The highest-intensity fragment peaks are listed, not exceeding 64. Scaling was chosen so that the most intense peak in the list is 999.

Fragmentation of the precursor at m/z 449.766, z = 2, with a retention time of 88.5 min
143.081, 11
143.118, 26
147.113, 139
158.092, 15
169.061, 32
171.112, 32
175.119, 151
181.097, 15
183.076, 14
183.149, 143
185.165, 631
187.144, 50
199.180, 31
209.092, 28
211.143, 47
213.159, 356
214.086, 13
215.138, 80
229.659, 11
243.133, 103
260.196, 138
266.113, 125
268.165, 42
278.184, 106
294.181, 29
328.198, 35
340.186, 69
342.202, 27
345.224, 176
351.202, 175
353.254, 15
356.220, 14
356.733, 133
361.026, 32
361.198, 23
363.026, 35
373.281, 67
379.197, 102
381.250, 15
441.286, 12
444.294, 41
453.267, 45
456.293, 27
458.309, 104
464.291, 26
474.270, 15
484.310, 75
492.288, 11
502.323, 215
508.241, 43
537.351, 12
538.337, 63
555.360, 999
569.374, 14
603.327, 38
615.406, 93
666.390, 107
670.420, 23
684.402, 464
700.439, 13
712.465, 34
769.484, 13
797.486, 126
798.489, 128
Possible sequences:
1. EGPIEILK - 99%
PTMs: none; Formula: C41H71N9O13; Calculated monoisotopic mass: 897.5171 Da; Cleavages seen: 7 of 7; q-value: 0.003; Neutral mass: 897.517 Da; Order taken from the database: none
Identified fragments: {"502.323": "y4", "147.113": "y1", "260.196": "y2", "356.733": "y6 2+", "266.113": "b3-H2O", "379.197": "b4-H2O", "615.406": "y5", "484.310": "y4-H2O", "340.186": "internal PIE", "373.281": "y3", "453.267": "internal PIEI", "508.241": "b5-H2O", "268.165": "internal GPI", "712.465": "y6", "169.061": "b2-H2O", "356.220": "internal IEI", "769.484": "y7"}

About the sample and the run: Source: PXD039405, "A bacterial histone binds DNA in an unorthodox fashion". Experimental condition: organism: Bdellovibrio bacteriovorus; material: cells; extract: whole cell extract; method: Q Exactive, HCD, 120 min gradient. Enzyme: trypsin. The fragmentation method was HCD.